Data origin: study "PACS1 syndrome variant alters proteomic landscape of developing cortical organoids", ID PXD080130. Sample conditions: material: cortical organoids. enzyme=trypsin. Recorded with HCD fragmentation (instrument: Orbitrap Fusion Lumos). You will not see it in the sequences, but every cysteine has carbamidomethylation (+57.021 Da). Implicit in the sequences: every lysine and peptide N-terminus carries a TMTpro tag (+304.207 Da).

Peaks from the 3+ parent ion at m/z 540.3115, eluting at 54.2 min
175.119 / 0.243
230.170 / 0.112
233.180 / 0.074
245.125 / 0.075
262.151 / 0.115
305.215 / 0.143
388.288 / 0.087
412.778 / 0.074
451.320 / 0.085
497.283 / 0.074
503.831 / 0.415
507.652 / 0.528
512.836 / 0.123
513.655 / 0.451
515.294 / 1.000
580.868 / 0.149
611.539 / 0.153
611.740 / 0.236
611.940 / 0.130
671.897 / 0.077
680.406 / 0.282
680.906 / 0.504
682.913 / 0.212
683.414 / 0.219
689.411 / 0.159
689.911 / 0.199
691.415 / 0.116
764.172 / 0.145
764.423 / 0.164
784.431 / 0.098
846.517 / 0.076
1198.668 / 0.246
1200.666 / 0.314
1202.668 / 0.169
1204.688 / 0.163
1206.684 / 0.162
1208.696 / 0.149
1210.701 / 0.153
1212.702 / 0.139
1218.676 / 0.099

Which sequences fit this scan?
KSLS(+79.97)PGVSR - confident, 99%

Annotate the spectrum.
175.12 (y1) | 245.13 (y2-NH3) | 262.15 (y2) | 305.22 (cleaved tag) | 412.78 (b2(2+)) | 497.28 (y5-H2O) | 503.83 (b4-H3PO4(2+)) | 507.65 (prec-H3PO4(3+)) | 515.29 (y5) | 580.87 (b6-H3PO4(2+)) | 784.43 (y8-H3PO4)

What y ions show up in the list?
y1, y2 and y5.

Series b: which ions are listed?
b2.

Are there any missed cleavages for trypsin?
1; cleavage was missed after K1.

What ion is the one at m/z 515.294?
The ion y5 accounts for m/z 515.294: the last 5 residues (PGVSR), charge 1+.